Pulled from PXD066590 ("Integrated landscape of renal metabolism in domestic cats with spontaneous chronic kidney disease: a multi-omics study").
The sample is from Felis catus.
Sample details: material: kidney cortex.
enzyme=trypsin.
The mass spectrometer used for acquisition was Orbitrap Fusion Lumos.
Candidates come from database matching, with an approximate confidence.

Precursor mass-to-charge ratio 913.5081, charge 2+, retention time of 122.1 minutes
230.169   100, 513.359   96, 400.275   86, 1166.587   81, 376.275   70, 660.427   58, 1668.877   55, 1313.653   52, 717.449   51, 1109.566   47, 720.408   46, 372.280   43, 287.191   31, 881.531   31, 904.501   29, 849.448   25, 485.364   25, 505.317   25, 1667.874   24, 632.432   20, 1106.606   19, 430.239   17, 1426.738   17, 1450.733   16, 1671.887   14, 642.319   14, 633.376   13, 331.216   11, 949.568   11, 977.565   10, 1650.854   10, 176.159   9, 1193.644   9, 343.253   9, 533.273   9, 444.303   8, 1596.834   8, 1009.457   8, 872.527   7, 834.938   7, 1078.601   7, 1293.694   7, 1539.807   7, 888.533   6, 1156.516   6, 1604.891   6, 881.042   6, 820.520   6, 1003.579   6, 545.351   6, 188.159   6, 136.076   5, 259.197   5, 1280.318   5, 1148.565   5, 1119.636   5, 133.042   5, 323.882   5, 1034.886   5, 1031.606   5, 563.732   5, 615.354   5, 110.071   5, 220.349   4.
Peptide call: (tmt)-GLLFGPYESQEK(tmt) - 99%
Modified residues: a TMT 6/10/11-plex tag on the N-terminus and a TMT 6/10/11-plex tag on K12 | Theoretical neutral mass: 1825.0027 Da | Error: -0.6 ppm | Share of listed intensity explained: 73% | Bonds covered: 10 of 11 | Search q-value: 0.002 | Taxon: Felis catus
Peak annotations:
* 230.169 = intact tag
* 513.359 = b3+
* 400.275 = b2+
* 1166.587 = y8+
* 376.275 = y1+
* 660.427 = b4+
* 1313.653 = y9+
* 717.449 = b5+
* 1109.566 = y7+
* 720.408 = y4+
* 372.280 = a2+
* 287.191 = b1+
* 904.501 = p-H2O++
* 849.448 = y5+
* 485.364 = a3+
* 505.317 = y2+
* 632.432 = a4+
* 1106.606 = b8+
* 1426.738 = y10+
* 1450.733 = b11+
* 633.376 = y3+
* 949.568 = a7+
* 977.565 = b7+
* 1193.644 = b9+
* 136.076 = imm Y
* 259.197 = a1+